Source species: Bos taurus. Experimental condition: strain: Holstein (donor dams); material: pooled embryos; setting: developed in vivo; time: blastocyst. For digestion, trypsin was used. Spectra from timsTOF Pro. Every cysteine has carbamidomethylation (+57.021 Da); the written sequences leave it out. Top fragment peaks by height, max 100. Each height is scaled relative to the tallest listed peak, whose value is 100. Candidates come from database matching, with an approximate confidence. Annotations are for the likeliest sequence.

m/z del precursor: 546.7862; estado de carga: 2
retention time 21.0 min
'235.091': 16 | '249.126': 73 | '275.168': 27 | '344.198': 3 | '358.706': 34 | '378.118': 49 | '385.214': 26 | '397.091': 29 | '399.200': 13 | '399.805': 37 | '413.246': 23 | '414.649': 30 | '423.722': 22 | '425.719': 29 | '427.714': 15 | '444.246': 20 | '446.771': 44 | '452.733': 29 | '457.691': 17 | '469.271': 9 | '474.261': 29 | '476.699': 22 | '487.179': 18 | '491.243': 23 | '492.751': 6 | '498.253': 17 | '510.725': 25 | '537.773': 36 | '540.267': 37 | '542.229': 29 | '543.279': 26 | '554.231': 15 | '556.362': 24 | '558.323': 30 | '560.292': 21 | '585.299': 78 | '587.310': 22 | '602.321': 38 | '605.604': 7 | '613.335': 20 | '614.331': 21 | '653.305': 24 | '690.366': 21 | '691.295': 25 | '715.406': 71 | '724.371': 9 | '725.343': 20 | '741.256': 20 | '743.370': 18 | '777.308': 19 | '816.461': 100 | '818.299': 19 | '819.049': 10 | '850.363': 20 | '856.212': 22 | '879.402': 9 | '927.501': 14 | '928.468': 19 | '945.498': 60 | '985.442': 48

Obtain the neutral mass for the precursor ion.
Using (m/z − 1.00728) × 2, the mass is 1091.558 Da.

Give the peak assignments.
275.168 = y3 +AGK, 474.261 = y5 +AQ, 602.321 = y6 +Q, 715.406 = y7 +L, 816.461 = y8 +T, 945.498 = y9 +E, 491.243 = b4, 385.214 = y4-H2O, 585.299 = y6-NH3, 927.501 = y9-H2O, 928.468 = b9-H2O, 249.126 = a2, 537.773 = parent-H2O²⁺

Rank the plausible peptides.
FETLQAQAGK
Certainty: very high

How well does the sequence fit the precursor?
Theoretical m/z 546.7878; mass error -3.0 ppm.

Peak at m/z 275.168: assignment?
m/z 275.168 is assigned as y3, that is, the last 3 residues (AGK), charge 1+.

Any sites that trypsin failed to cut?
Count: 0.

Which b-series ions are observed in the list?
b4.